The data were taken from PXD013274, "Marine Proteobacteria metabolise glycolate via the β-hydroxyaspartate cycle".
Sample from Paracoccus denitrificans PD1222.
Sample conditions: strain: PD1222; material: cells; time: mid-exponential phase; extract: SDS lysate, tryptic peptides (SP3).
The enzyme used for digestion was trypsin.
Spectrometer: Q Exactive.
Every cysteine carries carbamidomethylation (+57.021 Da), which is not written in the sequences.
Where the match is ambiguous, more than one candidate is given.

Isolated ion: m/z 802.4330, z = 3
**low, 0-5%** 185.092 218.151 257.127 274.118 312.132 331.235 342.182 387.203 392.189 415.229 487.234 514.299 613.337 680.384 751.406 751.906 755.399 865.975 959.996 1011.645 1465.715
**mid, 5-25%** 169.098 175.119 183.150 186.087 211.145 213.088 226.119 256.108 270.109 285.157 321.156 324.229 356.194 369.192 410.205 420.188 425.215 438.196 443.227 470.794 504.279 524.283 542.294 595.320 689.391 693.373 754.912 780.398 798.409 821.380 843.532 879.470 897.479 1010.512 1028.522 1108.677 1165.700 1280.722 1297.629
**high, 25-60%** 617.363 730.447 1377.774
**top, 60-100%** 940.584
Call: GGGTGLVAGQVMPDGPAPLILSLER
Reliability: secure
Modified residues: none
Molecular formula: C105H177N29O33S
Share of listed intensity explained: 87%
Bonds covered: 15 of 24
Measured neutral mass: 2404.277 Da
Residues whose order the peaks leave open: G1-L6, G9-Q10, P16-A17, S22-E24
Annotation:
  169.098 internal PA
  175.119 y1
  183.150 internal PL-CO
  185.092 internal PD-CO
  186.087 internal GQ
  211.145 internal PL
  213.088 internal PD
  226.119 internal GPA
  257.127 internal AGQ
  270.109 internal PDG
  285.157 internal GQV
  312.132 b5-H2O
  324.229 internal PLI
  356.194 internal VAGQ
  415.229 a6
  425.215 b6-H2O
  438.196 internal PDGPA
  443.227 b6
  470.794 y8++
  504.279 y4
  514.299 a7
  524.283 b7-H2O
  542.294 b7
  595.320 b8-H2O
  613.337 b8
  617.363 y5
  680.384 y13-H2O++
  689.391 y13++
  730.447 y6
  754.912 y14++
  780.398 b10-H2O
  798.409 b10
  843.532 y7
  879.470 b11-H2O
  897.479 b11
  940.584 y8
  1010.512 b12-H2O
  1028.522 b12
  1108.677 y10
  1165.700 y11
  1280.722 y12
  1297.629 b15
  1377.774 y13
  1465.715 b17